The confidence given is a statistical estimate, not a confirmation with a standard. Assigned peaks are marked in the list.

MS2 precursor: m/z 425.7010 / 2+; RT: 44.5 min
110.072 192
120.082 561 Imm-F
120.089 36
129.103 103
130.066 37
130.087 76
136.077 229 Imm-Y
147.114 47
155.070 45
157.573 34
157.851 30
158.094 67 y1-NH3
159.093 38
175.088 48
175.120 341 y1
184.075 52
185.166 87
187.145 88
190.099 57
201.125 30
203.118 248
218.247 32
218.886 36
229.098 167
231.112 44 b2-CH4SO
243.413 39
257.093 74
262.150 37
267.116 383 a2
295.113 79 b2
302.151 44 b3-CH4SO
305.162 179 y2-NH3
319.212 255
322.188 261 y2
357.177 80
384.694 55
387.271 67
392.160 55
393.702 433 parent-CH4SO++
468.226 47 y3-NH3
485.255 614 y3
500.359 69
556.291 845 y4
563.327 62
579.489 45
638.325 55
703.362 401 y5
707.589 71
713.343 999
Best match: M[Oxidation]FAYFR (confidence 99%)
Mods: oxidation on M1 | Theoretical neutral mass: 849.3843 Da | Error: +3.6 ppm | Backbone bonds with an ion: 5 of 5 | Precursor neutral mass: 849.387 Da

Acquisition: Sample source (organism): Homo sapiens. Proteins were cut into peptides with trypsin. Which fragmentation method? HCD.